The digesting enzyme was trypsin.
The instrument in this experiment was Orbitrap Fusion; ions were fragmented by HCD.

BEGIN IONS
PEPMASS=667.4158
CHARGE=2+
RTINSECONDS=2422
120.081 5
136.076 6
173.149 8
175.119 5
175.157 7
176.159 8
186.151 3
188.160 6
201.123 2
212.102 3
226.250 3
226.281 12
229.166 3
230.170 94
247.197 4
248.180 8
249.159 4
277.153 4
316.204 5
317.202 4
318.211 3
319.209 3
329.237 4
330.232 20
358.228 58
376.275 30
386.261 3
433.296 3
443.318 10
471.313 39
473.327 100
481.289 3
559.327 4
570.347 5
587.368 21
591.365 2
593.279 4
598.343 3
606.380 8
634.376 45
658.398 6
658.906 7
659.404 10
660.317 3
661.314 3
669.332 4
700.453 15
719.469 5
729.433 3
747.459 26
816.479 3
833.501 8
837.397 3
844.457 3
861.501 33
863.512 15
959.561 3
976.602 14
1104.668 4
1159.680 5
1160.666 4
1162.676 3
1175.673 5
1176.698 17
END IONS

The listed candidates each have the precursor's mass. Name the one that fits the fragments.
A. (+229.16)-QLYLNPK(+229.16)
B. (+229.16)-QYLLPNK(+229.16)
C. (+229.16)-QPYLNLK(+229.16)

A, which is (+229.16)-QLYLNPK(+229.16). Series b and y, matched ions: 11 for A, 7 for B and 3 for C.

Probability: 99%
Interpreted peaks: 136.076 [imm. Y] | 212.102 [internal NP] | 230.170 [cleaved tag] | 249.159 [internal LY-CO] | 277.153 [internal LY] | 330.232 [a1] | 358.228 [b1] | 376.275 [y1] | 443.318 [a2] | 471.313 [b2] | 473.327 [y2] | 570.347 [y3-NH3] | 587.368 [y3] | 606.380 [a3] | 634.376 [b3] | 658.906 [precursor-NH3++] | 659.404 [precursor-NH3++ isotope] | 700.453 [y4] | 747.459 [b4] | 833.501 [a5] | 861.501 [b5] | 863.512 [y5] | 976.602 [y6]